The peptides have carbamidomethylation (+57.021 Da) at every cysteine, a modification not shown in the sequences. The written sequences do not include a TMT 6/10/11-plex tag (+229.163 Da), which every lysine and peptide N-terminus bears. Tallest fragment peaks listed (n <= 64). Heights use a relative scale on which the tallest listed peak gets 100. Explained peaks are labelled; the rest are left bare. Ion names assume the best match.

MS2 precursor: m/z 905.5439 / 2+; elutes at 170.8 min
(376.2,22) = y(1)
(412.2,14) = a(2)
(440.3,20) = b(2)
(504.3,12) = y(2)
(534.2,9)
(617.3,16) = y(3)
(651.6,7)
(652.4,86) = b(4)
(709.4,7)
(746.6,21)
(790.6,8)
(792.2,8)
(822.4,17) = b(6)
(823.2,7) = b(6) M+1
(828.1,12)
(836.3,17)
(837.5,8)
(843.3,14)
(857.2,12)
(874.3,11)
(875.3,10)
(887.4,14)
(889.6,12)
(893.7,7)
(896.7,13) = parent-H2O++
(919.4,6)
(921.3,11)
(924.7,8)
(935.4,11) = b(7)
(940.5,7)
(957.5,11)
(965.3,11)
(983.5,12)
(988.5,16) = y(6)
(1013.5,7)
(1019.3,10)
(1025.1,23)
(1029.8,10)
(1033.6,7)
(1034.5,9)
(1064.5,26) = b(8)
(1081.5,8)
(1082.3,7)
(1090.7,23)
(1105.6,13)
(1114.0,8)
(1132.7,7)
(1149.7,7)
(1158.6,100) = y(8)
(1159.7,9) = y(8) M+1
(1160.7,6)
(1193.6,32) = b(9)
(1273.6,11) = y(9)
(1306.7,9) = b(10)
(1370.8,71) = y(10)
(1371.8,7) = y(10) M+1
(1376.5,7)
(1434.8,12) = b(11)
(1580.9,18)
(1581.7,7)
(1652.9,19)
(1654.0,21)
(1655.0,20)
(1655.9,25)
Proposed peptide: PLPDAVLEELQK
How sure: 0.99
Modifications: only the fixed ones
Chemical formula: C77[13C]8H142N16[15N]2O24
Calculated monoisotopic mass: 1809.0653 Da
Explained intensity: 50%
Source protein: Superkiller complex protein 3 (SKIC3, Q6PGP7)
Location: 1380-1391
Precursor neutral mass: 1809.073 Da

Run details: Species of origin: Homo sapiens. Enzyme used for proteolysis: trypsin. Acquisition: CID on Orbitrap Fusion. Expect fragment mass errors of up to 0.5 m/z.